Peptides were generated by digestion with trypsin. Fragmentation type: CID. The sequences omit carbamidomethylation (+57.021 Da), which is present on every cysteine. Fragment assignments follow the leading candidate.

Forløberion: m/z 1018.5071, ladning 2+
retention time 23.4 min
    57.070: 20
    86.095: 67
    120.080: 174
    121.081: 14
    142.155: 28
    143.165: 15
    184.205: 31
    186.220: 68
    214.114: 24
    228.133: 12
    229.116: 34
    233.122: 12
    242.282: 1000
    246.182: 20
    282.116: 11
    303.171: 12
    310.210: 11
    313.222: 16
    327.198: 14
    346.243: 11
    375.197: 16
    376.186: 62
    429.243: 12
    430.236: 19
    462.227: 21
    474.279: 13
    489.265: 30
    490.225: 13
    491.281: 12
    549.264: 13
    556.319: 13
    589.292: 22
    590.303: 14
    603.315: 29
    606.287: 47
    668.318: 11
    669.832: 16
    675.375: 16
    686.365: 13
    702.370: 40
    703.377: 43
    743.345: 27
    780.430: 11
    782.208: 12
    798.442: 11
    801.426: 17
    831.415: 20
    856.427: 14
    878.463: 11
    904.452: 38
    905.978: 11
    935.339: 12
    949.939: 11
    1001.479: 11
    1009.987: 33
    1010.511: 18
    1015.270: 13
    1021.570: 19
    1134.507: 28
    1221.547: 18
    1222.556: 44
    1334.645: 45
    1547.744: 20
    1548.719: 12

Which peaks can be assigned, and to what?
{"y3 +WEK": 462.227, "y4 +S": 549.264, "y5 +G": 606.287, "y6 +H": 743.345, "y7 +L": 856.427, "y9 +YD": 1134.507, "y10 +S": 1221.547, "y11 +L": 1334.645, "y13 +NV": 1547.744, "y15^2+ +FI": 904.452, "b2 +LD": 229.116, "b3 +F": 376.186, "b4 +I": 489.265, "b5 +N": 603.315, "b6 +V": 702.370, "b7-17": 798.442, "parent-17^2+": 1009.987, "int. DFIN": 490.225, "immonium L/I": 86.095, "immonium F": 120.080, "immonium F 13C": 121.081}

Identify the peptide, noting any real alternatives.
LDFINVLSYDLHGSWEK, 0.99

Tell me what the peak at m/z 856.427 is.
m/z 856.427 is labelled y7, which refers to the last 7 residues (LHGSWEK), charge 1+.

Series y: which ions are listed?
y3, y4, y5, y6, y7, y9, y10, y11, y13 and y15.

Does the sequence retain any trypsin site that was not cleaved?
No missed sites.

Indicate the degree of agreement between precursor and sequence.
Expected m/z 1018.5098; deviation -2.7 ppm.